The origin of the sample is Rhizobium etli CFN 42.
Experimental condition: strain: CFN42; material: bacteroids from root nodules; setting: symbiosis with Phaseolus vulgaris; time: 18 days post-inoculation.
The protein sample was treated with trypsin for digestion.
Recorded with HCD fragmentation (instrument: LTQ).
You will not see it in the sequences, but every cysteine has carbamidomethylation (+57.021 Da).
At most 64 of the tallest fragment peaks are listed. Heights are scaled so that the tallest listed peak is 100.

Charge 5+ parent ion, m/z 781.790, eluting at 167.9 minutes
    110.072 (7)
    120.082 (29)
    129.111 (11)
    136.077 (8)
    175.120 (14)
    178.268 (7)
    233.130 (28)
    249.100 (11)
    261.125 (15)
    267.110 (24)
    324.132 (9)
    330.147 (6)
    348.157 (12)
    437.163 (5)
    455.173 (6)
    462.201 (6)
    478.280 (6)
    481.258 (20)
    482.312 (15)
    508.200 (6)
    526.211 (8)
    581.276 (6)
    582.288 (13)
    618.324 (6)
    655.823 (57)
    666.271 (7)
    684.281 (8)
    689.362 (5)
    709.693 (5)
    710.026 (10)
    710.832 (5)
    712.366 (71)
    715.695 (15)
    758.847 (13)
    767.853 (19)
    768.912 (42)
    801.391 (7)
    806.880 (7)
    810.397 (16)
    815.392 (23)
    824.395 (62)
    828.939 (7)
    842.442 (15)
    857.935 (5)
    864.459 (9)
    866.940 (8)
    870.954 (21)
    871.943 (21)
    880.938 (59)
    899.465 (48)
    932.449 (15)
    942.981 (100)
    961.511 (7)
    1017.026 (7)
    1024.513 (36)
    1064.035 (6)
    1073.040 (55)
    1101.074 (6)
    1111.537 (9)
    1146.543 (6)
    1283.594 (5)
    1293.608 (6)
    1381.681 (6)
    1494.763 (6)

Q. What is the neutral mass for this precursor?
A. That works out to 3903.914 Da: (m/z − 1.00728) × 5.

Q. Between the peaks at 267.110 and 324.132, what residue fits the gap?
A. The distance between the peaks is 57.022, which fits the residue mass of glycine (G), 57.021.

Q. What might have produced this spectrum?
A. EHGMASAMNGIALHGGLIPYSGGFLIFSDYCRPPIR
How sure: very strong, 99%

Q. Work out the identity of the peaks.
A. 110.072 [H immonium], 120.082 [F immonium], 136.077 [Y immonium], 175.120 [y1+], 233.130 [internal PY-CO], 249.100 [b2-H2O+], 261.125 [internal PY], 267.110 [b2+], 324.132 [b3+], 330.147 [internal PYS-H2O], 348.157 [internal PYS], 437.163 [b4-H2O+], 455.173 [b4+], 462.201 [internal PYSGG], 481.258 [y7++], 482.312 [y4+], 508.200 [b5-H2O+], 526.211 [b5+], 582.288 [y9++], 655.823 [y10++], 666.271 [b7-H2O+], 684.281 [b7+], 710.832 [b14++], 712.366 [y11++], 715.695 [y18+++], 758.847 [b16-H2O++], 767.853 [b16++], 768.912 [y12++], 815.392 [b17-H2O++], 824.395 [b17++], 842.442 [y13++], 870.954 [y14++], 880.938 [b18++], 899.465 [y15++], 942.981 [y16++], 961.511 [y7+], 1024.513 [y17++], 1064.035 [y18-H2O++], 1073.040 [y18++], 1111.537 [b23++], 1146.543 [y9-NH3+], 1283.594 [b13+], 1293.608 [y10-NH3+]

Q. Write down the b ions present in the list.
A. b2, b3, b4, b5, b7, b13, b14, b16, b17, b18 and b23.

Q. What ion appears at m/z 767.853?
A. The ion b16++ accounts for m/z 767.853: the first 16 residues (EHGMASAMNGIALHGG), charge 2+.